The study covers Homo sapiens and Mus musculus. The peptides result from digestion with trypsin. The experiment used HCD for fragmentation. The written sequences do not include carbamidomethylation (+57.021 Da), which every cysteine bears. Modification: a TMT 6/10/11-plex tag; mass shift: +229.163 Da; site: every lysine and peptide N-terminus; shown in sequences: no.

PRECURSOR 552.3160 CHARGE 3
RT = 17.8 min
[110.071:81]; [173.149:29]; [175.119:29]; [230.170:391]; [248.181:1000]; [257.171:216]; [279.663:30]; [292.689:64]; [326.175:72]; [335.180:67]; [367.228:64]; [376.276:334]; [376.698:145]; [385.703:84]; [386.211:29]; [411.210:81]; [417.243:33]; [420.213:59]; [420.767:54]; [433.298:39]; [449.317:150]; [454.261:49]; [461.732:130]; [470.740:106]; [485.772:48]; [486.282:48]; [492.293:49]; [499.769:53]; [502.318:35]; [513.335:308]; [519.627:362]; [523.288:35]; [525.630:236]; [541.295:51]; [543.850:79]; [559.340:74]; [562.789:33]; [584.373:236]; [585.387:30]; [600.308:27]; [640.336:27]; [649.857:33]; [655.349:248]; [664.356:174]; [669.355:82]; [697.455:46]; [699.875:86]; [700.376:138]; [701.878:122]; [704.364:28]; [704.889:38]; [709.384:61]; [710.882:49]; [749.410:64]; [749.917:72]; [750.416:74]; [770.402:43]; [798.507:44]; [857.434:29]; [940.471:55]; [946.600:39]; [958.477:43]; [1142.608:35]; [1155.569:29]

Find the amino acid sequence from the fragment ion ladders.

Neutral mass 1653.926 Da (precursor m/z 552.3160, 3+).

y series from the C-terminal end, starting value H2O + H+ (19.018):
y1 376.276: +357.258 = K(+229.16)
y2 513.335: +137.059 = H
y3 584.373: +71.038 = A
y4 697.455: +113.082 = L/I
y5 798.507: +101.052 = T
Going from the last y ion to the whole peptide (MH+): 856.43 = residues not identified by this step

b ions read from the N-terminal end; the starting point is a proton (1.007):
b1 367.228: +366.221 = H with the terminal +229.16
b2 454.261: +87.033 = S
b3 541.295: +87.034 = S
b4 669.355: +128.060 = Q
b5 770.402: +101.047 = T
b6 857.434: +87.032 = S
b7 958.477: +101.043 = T
b9 1142.608: +184.131 = a gap (could be A + L/I, in either order)
Delta (MH+ - H2O - last b): 494.31 = a gap (could be H + K(+229.16), in either order)

Match = HSSQTSTLAHK, mass (calc.) = 1653.920 Da. The mass differences alone cannot distinguish L from I.

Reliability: very high, 99%
Assignments:
| m/z | ion |
|---|---|
| 230.170 | intact tag |
| 376.276 | y1 |
| 513.335 | y2 |
| 584.373 | y3 |
| 257.171 | y2(2+) |
| 376.698 | b5-H2O(2+) |
| 470.740 | b7-H2O(2+) |
| 385.703 | b5(2+) |
| 669.355 | b4 |
| 110.071 | imm. H |
| 326.175 | b4-H2O(2+) |
| 335.180 | b4(2+) |
| 292.689 | y3(2+) |
| 367.228 | b1 |
| 420.213 | b6-H2O(2+) |
| 940.471 | b7-H2O |
| 541.295 | b3 |
| 454.261 | b2 |
| 697.455 | y4 |
| 798.507 | y5 |
| 770.402 | b5 |
| 958.477 | b7 |
| 1142.608 | b9 |
| 523.288 | b3-H2O |
| 562.789 | b9-H2O(2+) |
| 857.434 | b6 |
| 640.336 | b10(2+) |